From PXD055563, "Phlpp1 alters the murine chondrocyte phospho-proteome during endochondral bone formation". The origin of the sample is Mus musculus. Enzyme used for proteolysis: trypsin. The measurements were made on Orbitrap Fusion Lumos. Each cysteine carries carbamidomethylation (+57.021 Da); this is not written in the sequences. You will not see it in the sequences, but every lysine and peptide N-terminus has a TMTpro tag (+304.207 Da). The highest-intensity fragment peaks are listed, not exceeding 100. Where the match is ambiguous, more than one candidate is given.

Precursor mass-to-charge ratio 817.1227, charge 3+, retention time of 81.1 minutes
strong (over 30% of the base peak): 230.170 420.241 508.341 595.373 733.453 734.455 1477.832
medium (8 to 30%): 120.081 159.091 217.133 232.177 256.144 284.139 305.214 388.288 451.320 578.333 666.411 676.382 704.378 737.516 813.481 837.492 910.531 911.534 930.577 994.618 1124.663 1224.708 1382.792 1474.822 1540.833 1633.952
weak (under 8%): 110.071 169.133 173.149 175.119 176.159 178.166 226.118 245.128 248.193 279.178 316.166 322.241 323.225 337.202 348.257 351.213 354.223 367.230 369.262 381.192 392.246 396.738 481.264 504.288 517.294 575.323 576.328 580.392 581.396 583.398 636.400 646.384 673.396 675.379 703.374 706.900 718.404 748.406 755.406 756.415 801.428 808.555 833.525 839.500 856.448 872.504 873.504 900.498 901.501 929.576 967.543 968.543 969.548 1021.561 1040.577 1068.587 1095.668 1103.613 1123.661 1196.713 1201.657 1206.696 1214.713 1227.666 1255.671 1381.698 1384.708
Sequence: KAADETWEPFASGK, very high, 99%
PTMs: only the fixed ones | Bond coverage: 11 of 13 | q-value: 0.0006 | Protein match: Transthyretin (TTR, O46375) | Protein positions: 55-68 | Organism: Bos taurus | Neutral mass: 2448.346 Da
Assigned peaks:
  120.08 imm F
  159.09 imm W
  305.21 intact tag
  316.17 internal PFA
  369.26 b1²⁺
  451.32 y1
  508.34 y2
  595.37 y3
  666.41 y4
  737.52 b1
  808.56 b2
  813.48 y5
  910.53 y6
  994.62 b4
  1021.56 y7-H2O
  1095.67 a5
  1123.66 b5
  1196.71 a6
  1206.70 b6-H2O
  1224.71 b6
Probably mixed in: DPWPVPQGK (2+, m/z 816.47): b2 517.29, y3 636.40, b3 703.37, y4 733.45, y6 929.58